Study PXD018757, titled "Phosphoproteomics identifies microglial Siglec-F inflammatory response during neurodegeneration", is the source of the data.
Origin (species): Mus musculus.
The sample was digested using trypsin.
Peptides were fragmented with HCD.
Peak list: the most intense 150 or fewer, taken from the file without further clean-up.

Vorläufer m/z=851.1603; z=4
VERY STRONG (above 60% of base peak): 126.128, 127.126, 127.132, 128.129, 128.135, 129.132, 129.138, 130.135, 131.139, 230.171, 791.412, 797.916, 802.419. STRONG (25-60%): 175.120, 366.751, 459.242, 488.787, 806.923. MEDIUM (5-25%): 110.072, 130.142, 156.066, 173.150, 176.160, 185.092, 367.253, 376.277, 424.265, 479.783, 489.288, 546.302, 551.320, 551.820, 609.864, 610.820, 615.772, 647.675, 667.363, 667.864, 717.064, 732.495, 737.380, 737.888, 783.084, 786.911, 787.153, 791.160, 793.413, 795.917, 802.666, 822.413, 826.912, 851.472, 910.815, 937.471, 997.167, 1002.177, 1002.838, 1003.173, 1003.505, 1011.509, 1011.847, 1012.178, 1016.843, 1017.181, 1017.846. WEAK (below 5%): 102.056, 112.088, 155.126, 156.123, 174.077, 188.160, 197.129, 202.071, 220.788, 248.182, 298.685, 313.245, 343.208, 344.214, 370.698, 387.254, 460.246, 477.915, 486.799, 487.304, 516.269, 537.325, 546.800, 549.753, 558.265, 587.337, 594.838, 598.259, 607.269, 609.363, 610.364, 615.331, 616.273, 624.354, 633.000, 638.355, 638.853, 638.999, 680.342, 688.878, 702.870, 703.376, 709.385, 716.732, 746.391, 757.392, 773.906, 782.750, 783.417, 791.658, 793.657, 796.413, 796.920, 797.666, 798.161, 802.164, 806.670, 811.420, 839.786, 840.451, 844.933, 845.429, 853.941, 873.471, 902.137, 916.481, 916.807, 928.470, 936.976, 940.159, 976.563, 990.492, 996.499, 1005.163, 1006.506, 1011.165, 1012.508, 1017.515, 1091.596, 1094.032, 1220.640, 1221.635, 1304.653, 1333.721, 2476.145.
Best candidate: [+229.1629]-NDGVK[+229.1629]ESSEST[+79.9663]NTT[+79.9663]IEDEDTK[+229.1629]VR
Posterior probability: 0.25
Close rivals: [+229.1629]-NDGVK[+229.1629]ESSEST[+79.9663]NT[+79.9663]TIEDEDTK[+229.1629]VR (confidence 0.20); [+229.1629]-NDGVK[+229.1629]ESSESTNT[+79.9663]T[+79.9663]IEDEDTK[+229.1629]VR (confidence 0.20); [+229.1629]-NDGVK[+229.1629]ESSES[+79.9663]TNT[+79.9663]TIEDEDTK[+229.1629]VR (confidence 0.15)
Neutral mass: 3400.612 Da
Peak assignments (first sequence): 130.135 -> reporter ion, 128.135 -> reporter ion, 127.126 -> reporter ion, 127.132 -> reporter ion, 126.128 -> reporter ion, 128.129 -> reporter ion, 129.132 -> reporter ion, 131.139 -> reporter ion, 129.138 -> reporter ion, 230.171 -> whole tag, 366.751 -> y4++, 488.787 -> y6++, 459.242 -> b2, 175.120 -> y1, 130.142 -> reporter ion, 551.320 -> b6++, 667.363 -> y9++, 489.288 -> y6++ isotope, 367.253 -> y4++ isotope, 610.820 -> y8++, 546.302 -> y7++, 732.495 -> y4, 737.888 -> b10-H2O++ isotope, 479.783 -> y6-H2O++, 667.864 -> y9++ isotope, 551.820 -> b6++ isotope, 424.265 -> y5++, 737.380 -> b10-H2O++, 486.799 -> b5++, 746.391 -> b10++, 1333.721 -> y9, 1091.596 -> y7, 102.056 -> Imm-E, 594.838 -> b7++, 587.337 -> a4, 702.870 -> b9++, 845.429 -> b12-H3PO4++ isotope, 344.214 -> b1, 1221.635 -> y8 isotope, 1220.640 -> y8, 615.331 -> b4, 976.563 -> y6, 638.355 -> b8++, 546.800 -> y7++ isotope, 460.246 -> b2 isotope, 844.933 -> b12-H3PO4++, 516.269 -> b3, 703.376 -> b9++ isotope, 487.304 -> b5++ isotope, 112.088 -> Imm-R-NH3, 638.853 -> b8++ isotope